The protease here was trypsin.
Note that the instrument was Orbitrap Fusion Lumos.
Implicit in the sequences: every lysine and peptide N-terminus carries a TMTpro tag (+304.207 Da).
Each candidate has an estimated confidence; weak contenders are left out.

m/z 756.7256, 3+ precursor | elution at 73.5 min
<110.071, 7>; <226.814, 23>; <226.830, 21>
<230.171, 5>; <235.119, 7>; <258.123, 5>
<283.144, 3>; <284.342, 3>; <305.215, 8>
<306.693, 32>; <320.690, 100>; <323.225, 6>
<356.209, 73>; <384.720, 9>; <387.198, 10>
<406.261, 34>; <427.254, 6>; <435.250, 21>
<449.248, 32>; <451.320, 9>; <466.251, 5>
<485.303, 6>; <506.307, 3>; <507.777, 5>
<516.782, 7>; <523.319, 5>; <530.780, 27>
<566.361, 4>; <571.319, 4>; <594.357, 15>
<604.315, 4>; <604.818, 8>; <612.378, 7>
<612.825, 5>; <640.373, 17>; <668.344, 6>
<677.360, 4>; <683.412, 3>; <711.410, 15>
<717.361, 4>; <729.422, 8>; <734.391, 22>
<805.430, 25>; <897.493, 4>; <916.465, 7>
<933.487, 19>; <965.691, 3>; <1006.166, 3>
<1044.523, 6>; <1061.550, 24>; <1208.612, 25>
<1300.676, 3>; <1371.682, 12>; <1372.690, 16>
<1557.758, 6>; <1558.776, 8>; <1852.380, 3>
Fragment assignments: 320.690 is b(3)²⁺, 356.209 is b(4)²⁺, 406.261 is b(1), 449.248 is b(5)²⁺, 530.780 is b(6)²⁺, 1208.612 is y(11), 805.430 is y(8), 1061.550 is y(10), 734.391 is y(7), 933.487 is y(9), 640.373 is b(3), 1372.690 is y(12) isotope, 711.410 is b(4), 1371.682 is y(12), 604.818 is y(11)²⁺, 305.215 is whole tag, 612.378 is a(3), 916.465 is y(9)-NH3, 110.071 is H immonium, 235.119 is PH internal, 1557.758 is y(13), 668.344 is b(8)²⁺, 1044.523 is y(10)-NH3, 485.303 is b(2)-H2O, 258.123 is AW internal, 604.315 is b(7)²⁺, 897.493 is b(5), 717.361 is y(7)-NH3, 506.307 is y(4), 683.412 is a(4)
Call: TPHAWYFQQAGNGIFAR
Reliability: high
Molecular formula: C100[13C]7H151N27[15N]2O26; Monoisotopic mass: 2267.1561 Da; Mass error: -0.5 ppm; Explained intensity: 70%; Bond coverage: 10 of 16; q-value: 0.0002; Precursor neutral mass: 2267.155 Da; Order not fixed by the main ion series: P2-H3, G11-G13, I14-R17